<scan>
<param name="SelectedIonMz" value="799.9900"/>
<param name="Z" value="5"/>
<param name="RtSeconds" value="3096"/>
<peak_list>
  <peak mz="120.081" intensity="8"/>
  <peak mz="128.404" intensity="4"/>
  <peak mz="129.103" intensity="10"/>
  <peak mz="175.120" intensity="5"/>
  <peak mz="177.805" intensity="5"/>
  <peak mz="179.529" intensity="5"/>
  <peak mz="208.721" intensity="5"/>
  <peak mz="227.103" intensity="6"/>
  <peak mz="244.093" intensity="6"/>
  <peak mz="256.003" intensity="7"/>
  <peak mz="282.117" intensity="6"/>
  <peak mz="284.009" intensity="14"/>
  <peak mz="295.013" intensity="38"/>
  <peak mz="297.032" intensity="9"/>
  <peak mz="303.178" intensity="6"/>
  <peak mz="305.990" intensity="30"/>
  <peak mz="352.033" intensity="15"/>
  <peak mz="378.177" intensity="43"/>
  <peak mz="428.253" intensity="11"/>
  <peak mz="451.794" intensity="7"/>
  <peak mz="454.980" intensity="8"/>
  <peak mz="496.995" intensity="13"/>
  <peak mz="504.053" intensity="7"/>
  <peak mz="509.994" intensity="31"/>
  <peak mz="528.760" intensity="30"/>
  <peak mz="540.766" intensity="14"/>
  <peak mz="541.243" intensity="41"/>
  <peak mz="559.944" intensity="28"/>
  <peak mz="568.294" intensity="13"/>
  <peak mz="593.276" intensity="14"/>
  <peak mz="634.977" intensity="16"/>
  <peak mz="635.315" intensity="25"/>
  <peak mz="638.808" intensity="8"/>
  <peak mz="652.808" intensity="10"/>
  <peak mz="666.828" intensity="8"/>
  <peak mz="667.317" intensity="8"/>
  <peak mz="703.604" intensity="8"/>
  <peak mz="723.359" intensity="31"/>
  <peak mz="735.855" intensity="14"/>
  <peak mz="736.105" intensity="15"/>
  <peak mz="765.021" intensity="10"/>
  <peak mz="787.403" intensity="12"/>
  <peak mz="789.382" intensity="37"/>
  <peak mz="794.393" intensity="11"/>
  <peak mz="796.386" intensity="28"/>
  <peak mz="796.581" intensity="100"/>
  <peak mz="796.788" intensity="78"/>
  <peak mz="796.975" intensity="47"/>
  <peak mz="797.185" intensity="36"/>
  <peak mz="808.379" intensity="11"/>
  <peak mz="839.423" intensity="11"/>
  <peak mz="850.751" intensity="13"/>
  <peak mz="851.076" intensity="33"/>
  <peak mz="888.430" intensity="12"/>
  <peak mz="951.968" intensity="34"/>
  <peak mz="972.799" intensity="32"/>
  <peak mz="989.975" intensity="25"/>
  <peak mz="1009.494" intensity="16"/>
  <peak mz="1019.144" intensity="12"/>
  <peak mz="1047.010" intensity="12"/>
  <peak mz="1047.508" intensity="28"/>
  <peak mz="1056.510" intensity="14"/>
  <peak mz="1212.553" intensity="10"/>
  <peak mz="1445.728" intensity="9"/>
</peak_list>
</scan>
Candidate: RKGGEADNLDEFLKEFENPEVPREDQQQQHQQR via the M+1 peak
Probability: 0.90
PTMs: none; Theoretical neutral mass: 3993.8954 Da; Bonds covered: 13 of 32; Neutral mass: 3994.914 Da (M+1 peak); Residues the ladder does not order: R1-D10, F16-E17, P19-V21, P22-D25, H30-Q31
What each peak is: 175.120 y1 | 303.178 y2 | 568.294 y4 | 540.766 y8 2+ | 789.382 y12 2+ | 951.968 y15 2+ | 634.977 y15 3+ | 765.021 y18 3+ | 850.751 y20 3+ | 888.430 y21 3+ | 1056.510 b10 | 528.760 b10 2+ | 593.276 b11 2+ | 1445.728 b13 | 723.359 b13 2+ | 787.403 b14 2+ | 989.975 b17 2+ | 1047.010 b18 2+ | 796.386 prec-NH3 5+ | 244.093 internal-GGE | 120.081 immonium F | 635.315 y15 3+ isotope | 796.581 prec-NH3 5+ isotope | 796.788 prec-NH3 5+ 2nd isotope | 1047.508 b18 2+ isotope

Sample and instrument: Sample organism: Homo sapiens. The digestion used trypsin. Tandem mass spectra were obtained by HCD.